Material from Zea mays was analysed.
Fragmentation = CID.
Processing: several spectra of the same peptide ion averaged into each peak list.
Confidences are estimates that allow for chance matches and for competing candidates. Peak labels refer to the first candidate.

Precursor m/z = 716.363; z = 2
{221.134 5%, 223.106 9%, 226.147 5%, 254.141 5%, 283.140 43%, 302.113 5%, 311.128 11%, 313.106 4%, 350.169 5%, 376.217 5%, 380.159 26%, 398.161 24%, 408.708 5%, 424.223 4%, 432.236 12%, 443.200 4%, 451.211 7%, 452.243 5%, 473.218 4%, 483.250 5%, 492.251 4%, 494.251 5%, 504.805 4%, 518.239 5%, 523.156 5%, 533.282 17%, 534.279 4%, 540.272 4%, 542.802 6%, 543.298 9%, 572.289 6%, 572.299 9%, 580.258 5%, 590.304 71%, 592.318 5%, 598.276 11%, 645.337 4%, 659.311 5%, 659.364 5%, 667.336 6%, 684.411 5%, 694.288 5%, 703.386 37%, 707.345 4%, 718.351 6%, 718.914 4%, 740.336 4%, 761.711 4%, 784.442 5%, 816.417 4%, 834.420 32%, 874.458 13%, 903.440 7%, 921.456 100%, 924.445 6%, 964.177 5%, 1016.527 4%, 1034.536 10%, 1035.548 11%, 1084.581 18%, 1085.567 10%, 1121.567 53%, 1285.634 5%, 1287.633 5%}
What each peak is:
432.236: y4
533.282: y5 +T
590.304: y6 +G
703.386: y7 +L
834.420: y8 +M
921.456: y9 +S
1034.536: y10 +L
1121.567: y11 +S
398.161: b3 +FYS
598.276: b5 +LS
572.299: y6-H2O
816.417: y8-H2O
408.708: y8-H2O++
903.440: y9-H2O
1016.527: y10-H2O
380.159: b3-H2O
283.140: a2
707.345: parent-H2O++
451.211: int. YSLS
534.279: y5 M+1
1035.548: y10 M+1
Sequence: FYSLSMLGTLDGK
Match probability: 99%
Modifications: none | Formula: C65H102N14O20S | Order not shown by the fragments: F1-Y2, L10-K13